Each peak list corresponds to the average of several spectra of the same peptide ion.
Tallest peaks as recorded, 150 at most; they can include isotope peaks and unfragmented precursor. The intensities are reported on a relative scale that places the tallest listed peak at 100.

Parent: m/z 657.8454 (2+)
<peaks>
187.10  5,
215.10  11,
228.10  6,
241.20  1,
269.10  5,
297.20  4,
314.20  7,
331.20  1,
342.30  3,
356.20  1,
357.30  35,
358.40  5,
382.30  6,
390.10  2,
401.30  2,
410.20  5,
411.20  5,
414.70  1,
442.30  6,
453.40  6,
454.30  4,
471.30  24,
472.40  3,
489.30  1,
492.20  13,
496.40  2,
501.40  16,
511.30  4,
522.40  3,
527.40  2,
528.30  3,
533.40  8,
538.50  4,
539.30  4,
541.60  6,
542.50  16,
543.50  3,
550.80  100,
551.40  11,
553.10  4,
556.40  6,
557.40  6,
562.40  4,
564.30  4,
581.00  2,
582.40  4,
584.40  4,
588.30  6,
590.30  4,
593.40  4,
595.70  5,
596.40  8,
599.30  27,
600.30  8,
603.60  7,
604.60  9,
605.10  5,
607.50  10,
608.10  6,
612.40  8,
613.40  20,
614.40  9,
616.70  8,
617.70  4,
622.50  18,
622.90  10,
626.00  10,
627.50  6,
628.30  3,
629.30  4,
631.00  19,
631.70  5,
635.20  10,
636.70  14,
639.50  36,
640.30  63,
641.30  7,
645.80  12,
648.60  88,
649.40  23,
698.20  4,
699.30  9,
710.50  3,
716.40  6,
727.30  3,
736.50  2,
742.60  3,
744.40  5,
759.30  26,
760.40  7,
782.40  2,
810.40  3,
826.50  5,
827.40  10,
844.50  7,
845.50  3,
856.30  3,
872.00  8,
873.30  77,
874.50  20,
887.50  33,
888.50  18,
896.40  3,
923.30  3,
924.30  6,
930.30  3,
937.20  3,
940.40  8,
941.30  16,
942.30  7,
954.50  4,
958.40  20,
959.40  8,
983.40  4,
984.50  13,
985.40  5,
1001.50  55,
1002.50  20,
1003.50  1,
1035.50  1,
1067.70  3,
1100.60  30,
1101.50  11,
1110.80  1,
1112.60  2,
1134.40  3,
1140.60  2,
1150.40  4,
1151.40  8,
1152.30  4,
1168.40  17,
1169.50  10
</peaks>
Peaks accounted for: 357.30 = y3 +PIK, 471.30 = y4 +N, 542.50 = y5 +A, 599.30 = y6 +G, 759.30 = y7 +C(cam), 873.30 = y8 +N, 1001.50 = y9 +Q, 501.40 = y9^2, 1100.60 = y10 +V, 550.80 = y10^2, 607.50 = y11^2 +L, 215.10 = b2 +TL, 314.20 = b3 +V, 442.30 = b4 +Q, 556.40 = b5 +N, 716.40 = b6 +C(cam), 844.50 = b8 +GA, 958.40 = b9 +N, 1168.40 = b11 +PI, 984.50 = y9-NH3, 699.30 = b6-NH3, 827.40 = b8-NH3, 940.40 = b9-H2O, 941.30 = b9-NH3, 187.10 = a2, 528.30 = a5, 648.60 = parent-H2O^2, 358.40 = y3 M+1, 472.40 = y4 M+1, 543.50 = y5 M+1, 600.30 = y6 M+1, 760.40 = y7 M+1, 845.50 = b8 M+1, 942.30 = b9-NH3 M+1, 959.40 = b9 M+1, 985.40 = y9-NH3 M+1, 1002.50 = y9 M+1, 1101.50 = y10 M+1, 1169.50 = b11 M+1
ID: TLVQNC(cam)GANPIK, probability 0.99
Protein match: T-complex protein 1 subunit gamma (cct3, O74341); Position in protein: 448-459

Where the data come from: Organism(s): Schizosaccharomyces pombe. Fragmented by CID. Fragments were measured at unit resolution, so match them within 0.5 m/z.